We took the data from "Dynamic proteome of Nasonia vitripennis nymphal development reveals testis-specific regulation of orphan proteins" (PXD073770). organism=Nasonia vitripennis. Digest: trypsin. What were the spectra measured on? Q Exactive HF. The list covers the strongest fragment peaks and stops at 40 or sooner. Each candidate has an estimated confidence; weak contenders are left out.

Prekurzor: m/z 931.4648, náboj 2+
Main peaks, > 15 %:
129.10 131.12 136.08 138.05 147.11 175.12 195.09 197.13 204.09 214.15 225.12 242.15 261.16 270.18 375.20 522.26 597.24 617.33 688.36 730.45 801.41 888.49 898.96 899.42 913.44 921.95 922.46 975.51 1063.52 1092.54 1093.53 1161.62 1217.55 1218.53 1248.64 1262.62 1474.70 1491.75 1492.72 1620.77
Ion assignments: y1 +K = 147.11, y2 +N = 261.16, y5 +NLE = 617.33, y6 +A = 688.36, y8 +SI = 888.49, y9 +S = 975.51, y11 +SV = 1161.62, y12 +S = 1248.64, y14 +NE = 1491.75, y15 +E = 1620.77, b2 +QL = 242.15, y1-H2O = 129.10, y14-NH3 = 1474.70, b2-NH3 = 225.12, b5-NH3 = 597.24, a2 = 214.15, precursor-H2O 2+ = 922.46
Candidates: {"QLENESSVSSIANLENK": 0.99}
Mods: none; Calculated mass: 1860.9065 Da; Precursor mass error: +4.6 ppm; Explained intensity: 54%; Backbone bonds with an ion: 10 of 16; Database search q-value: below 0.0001; Observed mass: 1860.915 Da; Residues the ladder does not order: Q1-L2, N4-E5, S7-V8, S10-I11, N13-E15